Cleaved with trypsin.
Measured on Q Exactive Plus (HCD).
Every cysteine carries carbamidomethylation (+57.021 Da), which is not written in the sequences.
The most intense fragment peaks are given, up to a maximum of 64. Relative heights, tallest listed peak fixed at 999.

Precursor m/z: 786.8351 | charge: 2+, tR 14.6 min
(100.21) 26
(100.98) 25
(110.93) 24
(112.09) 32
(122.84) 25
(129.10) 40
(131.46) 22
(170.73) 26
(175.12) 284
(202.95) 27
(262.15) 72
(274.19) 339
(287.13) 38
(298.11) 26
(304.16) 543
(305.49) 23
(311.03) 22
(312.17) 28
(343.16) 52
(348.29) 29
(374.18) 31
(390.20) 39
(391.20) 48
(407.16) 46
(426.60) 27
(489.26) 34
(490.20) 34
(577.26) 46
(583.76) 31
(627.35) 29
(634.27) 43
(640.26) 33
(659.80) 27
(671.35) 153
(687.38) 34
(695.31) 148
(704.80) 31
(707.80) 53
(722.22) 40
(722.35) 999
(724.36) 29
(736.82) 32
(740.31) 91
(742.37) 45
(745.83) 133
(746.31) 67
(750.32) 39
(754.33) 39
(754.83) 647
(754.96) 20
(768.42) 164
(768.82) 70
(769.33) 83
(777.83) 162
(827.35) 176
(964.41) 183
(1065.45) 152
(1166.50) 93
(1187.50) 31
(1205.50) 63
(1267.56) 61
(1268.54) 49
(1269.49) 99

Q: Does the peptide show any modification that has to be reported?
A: Yes, as follows: oxidation on M3 and deamidation on Q13.

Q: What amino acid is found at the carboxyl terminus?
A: Arginine [R].

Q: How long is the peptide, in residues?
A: It contains 14 residues.

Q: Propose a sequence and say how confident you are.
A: GTM(+15.99)TTTHSYTGDQ(+0.98)R (firm)

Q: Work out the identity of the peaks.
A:
175.12 y1
304.16 y2
577.26 y5
740.31 y6
827.35 y7
964.41 y8
1065.45 y9
1166.50 y10
583.76 y10++
1267.56 y11
634.27 y11++
707.80 y12++
407.16 b4
746.31 b7
1269.49 b12
287.13 y2-NH3
343.16 b4-CH4SO
490.20 b5-H2O
1205.50 b12-CH4SO
754.83 precursor-CH4SO++
777.83 precursor-H2O++
112.09 imm(R-NH3)

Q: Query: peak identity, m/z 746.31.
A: m/z: 746.31 | Ion: b7 | Description: the first 7 residues (GTMTTTH), charge 1+

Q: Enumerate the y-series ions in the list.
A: y1, y2, y5, y6, y7, y8, y9, y10, y11 and y12.

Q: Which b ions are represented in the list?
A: b4, b7 and b12.

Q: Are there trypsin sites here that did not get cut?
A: It has none.